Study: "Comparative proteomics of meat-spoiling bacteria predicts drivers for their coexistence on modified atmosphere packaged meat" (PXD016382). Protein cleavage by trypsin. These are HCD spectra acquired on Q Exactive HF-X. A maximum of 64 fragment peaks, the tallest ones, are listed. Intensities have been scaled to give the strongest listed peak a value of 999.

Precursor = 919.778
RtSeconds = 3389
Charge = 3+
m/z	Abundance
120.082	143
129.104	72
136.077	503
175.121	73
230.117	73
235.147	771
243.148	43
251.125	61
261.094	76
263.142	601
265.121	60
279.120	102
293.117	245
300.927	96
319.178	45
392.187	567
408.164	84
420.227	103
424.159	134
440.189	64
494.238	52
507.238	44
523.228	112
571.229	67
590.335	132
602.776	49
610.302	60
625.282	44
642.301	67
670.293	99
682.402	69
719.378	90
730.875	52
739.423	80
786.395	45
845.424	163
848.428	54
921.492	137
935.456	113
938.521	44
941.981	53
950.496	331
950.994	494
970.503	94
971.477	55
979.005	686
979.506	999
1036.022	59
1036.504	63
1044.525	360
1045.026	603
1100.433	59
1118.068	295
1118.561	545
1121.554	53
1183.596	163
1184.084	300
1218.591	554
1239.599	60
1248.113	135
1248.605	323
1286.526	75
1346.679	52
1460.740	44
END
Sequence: VYEMFMGPLTQNKPWSEEGITGSR (very likely, 90%)
Modifications: none
Formula: C122H185N31O38S2
Bonds covered: 18 of 23
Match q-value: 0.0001
Stretches of unproven order: V1-Y2, P8-L9, T10-Q11, P14-W15, G19-I20
What each peak is: Imm-F = 120.082 | Imm-Y = 136.077 | y1+ = 175.121 | int(TQ) = 230.117 | a2+ = 235.147 | int(NK) = 243.148 | int(MF-CO) = 251.125 | int(EM) = 261.094 | b2+ = 263.142 | int(YE-CO) = 265.121 | int(MF) = 279.120 | int(YE) = 293.117 | y3+ = 319.178 | b3+ = 392.187 | int(EMF) = 408.164 | y4+ = 420.227 | int(YEM) = 424.159 | b4+ = 523.228 | int(YEMF) = 571.229 | y6+ = 590.335 | a5+ = 642.301 | b5+ = 670.293 | int(PLTQNK) = 682.402 | y7+ = 719.378 | y13++ = 730.875 | y14-NH3++ = 786.395 | y15++ = 845.424 | y8+ = 848.428 | y9+ = 935.456 | y17-NH3++ = 941.981 | y17++ = 950.496 | y17++ M+1 = 950.994 | y18-NH3++ = 970.503 | y18++ = 979.005 | y18++ M+1 = 979.506 | y19-NH3++ = 1036.022 | y19++ = 1044.525 | y19++ M+1 = 1045.026 | y20++ = 1118.068 | y20++ M+1 = 1118.561 | y21++ = 1183.596 | y11+ = 1218.591 | b22-H2O++ = 1239.599 | y22++ = 1248.113 | b22++ = 1248.605 | y12+ = 1346.679 | y13+ = 1460.740